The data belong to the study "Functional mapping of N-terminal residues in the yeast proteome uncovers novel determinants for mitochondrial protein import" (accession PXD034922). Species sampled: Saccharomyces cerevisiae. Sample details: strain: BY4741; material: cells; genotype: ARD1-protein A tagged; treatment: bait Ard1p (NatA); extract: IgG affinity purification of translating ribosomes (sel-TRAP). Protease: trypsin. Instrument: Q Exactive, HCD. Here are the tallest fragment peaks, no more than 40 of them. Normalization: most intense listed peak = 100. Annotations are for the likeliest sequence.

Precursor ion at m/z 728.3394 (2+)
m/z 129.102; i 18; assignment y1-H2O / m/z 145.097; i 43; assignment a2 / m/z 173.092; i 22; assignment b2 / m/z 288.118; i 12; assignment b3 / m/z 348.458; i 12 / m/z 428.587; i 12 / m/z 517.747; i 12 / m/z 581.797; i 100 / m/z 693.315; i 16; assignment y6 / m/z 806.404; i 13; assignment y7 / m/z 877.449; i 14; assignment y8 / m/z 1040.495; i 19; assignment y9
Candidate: TADGAYALSASWDK
Assignment confidence: strong
Not ruled out: none in contention
PTMs: none
Chemical formula: C64H94N16O23
Theoretical neutral mass: 1454.6678 Da
Species: Saccharomyces cerevisiae
Precursor neutral mass: 1454.664 Da
Peptide ends: one end was not made by the enzyme